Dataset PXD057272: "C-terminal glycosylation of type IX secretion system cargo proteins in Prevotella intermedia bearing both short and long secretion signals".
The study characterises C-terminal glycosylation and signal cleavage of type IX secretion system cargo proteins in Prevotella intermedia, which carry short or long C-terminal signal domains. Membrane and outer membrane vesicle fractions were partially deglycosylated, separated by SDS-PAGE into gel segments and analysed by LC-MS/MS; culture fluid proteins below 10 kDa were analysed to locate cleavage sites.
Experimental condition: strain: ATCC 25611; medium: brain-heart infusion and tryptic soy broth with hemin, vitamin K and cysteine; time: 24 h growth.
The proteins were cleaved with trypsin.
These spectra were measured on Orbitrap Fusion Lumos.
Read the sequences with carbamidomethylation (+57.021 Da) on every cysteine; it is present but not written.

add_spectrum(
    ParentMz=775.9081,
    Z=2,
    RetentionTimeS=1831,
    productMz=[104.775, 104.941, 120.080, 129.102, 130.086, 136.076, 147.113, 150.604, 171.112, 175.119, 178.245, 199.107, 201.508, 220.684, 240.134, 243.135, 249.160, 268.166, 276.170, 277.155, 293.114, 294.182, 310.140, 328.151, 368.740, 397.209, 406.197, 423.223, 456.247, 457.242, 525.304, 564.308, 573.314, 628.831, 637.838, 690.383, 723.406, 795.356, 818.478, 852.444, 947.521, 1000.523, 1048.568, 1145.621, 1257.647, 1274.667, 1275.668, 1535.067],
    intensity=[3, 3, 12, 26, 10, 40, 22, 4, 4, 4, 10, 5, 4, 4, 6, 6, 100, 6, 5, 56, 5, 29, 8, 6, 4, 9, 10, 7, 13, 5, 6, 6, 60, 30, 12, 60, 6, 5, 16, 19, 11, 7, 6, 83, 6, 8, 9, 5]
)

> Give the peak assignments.
120.080: imm F | 129.102: y1-H2O | 130.086: y1-NH3 | 136.076: imm Y | 147.113: y1 | 171.112: VA internal | 199.107: PT internal | 243.135: LE internal | 249.160: a2 | 268.166: PVA internal | 276.170: y2-H2O | 277.155: b2 | 294.182: y2 | 310.140: EPT-H2O internal | 328.151: EPT internal | 397.209: PVAE internal | 406.197: b3 | 423.223: y3 | 456.247: PTEK internal | 564.308: y10-H2O 2+ | 573.314: y10 2+ | 628.831: y11-H2O 2+ | 637.838: y11 2+ | 690.383: y6 | 818.478: y7 | 947.521: y8 | 1048.568: y9 | 1145.621: y10 | 1257.647: b11 | 1274.667: y11 | 1275.668: y11 isotope

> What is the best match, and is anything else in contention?
YLEPTEKPVAEFK [very strong]